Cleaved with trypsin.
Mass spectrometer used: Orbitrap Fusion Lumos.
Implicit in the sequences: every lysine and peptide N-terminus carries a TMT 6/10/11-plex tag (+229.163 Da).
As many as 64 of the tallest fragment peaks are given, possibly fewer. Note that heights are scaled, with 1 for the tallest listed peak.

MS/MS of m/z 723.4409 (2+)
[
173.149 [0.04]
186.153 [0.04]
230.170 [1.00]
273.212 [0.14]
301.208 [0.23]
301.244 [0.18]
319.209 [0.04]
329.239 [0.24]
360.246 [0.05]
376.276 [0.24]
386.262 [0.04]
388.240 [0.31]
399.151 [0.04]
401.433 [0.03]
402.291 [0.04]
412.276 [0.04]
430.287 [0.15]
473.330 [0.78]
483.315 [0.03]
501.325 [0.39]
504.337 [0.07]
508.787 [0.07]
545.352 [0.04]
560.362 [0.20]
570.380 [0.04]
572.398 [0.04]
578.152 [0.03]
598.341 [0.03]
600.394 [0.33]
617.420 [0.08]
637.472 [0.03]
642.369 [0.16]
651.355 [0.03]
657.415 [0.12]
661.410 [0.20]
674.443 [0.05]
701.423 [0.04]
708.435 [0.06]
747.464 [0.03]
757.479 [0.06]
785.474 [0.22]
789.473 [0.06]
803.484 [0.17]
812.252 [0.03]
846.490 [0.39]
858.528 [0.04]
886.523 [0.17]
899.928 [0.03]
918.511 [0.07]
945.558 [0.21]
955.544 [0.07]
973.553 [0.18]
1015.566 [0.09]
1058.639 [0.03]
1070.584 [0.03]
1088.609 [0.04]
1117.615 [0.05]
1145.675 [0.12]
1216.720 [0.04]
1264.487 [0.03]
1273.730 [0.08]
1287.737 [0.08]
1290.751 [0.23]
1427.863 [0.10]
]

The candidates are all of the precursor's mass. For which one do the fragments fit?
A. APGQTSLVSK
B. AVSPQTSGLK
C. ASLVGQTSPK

ASLVGQTSPK (C).

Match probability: 99%
Fragment annotation: [(230.17, "tag ion"), (273.21, "a1"), (301.21, "b1"), (360.25, "a2"), (376.28, "y1"), (388.24, "b2"), (473.33, "y2"), (483.32, "b3-H2O"), (501.33, "b3"), (560.36, "y3"), (572.40, "a4"), (600.39, "b4"), (657.42, "b5"), (661.41, "y4"), (757.48, "a6"), (785.47, "b6"), (789.47, "y5"), (846.49, "y6"), (858.53, "a7"), (886.52, "b7"), (945.56, "y7"), (955.54, "b8-H2O"), (973.55, "b8"), (1058.64, "y8"), (1145.68, "y9")]